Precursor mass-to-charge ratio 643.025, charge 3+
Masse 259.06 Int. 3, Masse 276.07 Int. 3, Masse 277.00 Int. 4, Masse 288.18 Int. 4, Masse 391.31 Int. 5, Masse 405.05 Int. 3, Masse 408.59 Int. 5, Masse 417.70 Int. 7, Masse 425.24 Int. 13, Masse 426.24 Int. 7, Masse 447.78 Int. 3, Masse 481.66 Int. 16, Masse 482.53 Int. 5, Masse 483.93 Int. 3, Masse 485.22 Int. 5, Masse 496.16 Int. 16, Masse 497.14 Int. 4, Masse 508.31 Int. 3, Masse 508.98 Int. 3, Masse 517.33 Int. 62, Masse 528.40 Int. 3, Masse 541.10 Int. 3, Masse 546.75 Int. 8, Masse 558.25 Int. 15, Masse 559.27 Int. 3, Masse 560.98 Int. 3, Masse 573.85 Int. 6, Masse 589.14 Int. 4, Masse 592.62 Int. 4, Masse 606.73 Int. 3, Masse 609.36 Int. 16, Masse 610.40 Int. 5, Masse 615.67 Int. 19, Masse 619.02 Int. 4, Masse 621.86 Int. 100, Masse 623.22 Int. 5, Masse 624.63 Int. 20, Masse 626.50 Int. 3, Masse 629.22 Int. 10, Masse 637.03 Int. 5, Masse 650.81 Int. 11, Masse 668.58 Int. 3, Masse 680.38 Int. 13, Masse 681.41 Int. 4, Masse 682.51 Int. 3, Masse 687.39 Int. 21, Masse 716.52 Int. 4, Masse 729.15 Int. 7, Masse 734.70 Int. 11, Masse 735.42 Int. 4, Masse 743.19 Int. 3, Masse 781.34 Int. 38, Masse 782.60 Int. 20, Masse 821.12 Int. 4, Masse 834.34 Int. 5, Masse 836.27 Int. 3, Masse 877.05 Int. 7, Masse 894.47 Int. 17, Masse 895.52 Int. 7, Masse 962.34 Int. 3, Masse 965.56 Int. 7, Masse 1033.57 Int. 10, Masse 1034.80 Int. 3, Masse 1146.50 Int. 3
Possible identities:
* (+229.16)-NTIEM(+15.99)QAITALAHLR | 99%
Bond coverage: 12 of 14
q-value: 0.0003
From protein: GTP-binding protein 4 (GTPBP4, Q9BZE4)
Protein positions: 234-248
Taxon: Homo sapiens
Measured neutral mass: 1926.053 Da
Explained peaks:
288.18,y2
391.31,y7 2+
425.24,y3
447.78,y8 2+
481.66,b6 2+
496.16,y4
497.14,y4 13C
517.33,b7 2+
558.25,b3
559.27,b3 13C
573.85,b8 2+
609.36,y5
610.40,y5 13C
624.63,b9 2+
650.81,b10-H2O 2+
680.38,y6
681.41,y6 13C
687.39,b4
781.34,y7
834.34,b5
877.05,b14 2+
894.47,y8
895.52,y8 13C
965.56,y9
1033.57,b7
1146.50,b8

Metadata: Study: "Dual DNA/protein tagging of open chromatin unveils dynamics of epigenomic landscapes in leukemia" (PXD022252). The sample originates from Homo sapiens. The sample: material: nuclear lysate; extract: streptavidin enrichment of biotin-tagged chromatin proteins. The enzyme used for digestion was trypsin. Measured on LTQ Orbitrap (CID). Low-resolution MS/MS; allow 0.5 m/z on fragment masses.